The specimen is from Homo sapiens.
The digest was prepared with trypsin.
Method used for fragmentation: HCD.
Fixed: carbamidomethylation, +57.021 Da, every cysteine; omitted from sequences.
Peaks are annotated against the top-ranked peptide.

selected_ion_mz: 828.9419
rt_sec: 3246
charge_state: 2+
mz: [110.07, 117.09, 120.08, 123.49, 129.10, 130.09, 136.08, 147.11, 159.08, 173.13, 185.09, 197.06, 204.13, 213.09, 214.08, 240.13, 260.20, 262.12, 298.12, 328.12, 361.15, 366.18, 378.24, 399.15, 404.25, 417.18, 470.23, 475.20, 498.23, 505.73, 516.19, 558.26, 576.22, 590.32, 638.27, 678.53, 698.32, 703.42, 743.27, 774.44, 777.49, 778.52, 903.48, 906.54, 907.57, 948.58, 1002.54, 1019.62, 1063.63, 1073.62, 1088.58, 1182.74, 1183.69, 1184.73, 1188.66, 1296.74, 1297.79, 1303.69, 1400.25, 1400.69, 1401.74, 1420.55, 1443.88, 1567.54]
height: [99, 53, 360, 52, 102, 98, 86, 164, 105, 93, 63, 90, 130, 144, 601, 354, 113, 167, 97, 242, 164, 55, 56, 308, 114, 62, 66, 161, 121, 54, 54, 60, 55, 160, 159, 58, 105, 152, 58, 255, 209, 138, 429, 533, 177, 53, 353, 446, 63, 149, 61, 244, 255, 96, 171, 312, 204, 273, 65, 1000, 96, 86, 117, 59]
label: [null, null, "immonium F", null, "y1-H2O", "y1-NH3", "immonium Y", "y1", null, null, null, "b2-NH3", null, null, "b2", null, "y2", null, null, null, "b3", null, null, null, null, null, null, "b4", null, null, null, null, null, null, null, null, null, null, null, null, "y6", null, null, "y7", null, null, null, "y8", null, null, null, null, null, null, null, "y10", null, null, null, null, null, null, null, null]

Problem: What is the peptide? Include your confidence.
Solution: (+42.01)-GNFNYIEFTRILK (99%)

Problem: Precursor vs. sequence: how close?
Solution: Theoretical m/z 828.9408; mass error +1.3 ppm.

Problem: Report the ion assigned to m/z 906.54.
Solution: That's y7 at m/z 906.54, in other words the last 7 residues (EFTRILK), charge 1+.

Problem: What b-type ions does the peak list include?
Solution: b2, b3 and b4.

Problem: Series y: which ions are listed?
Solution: y1, y2, y6, y7, y8 and y10.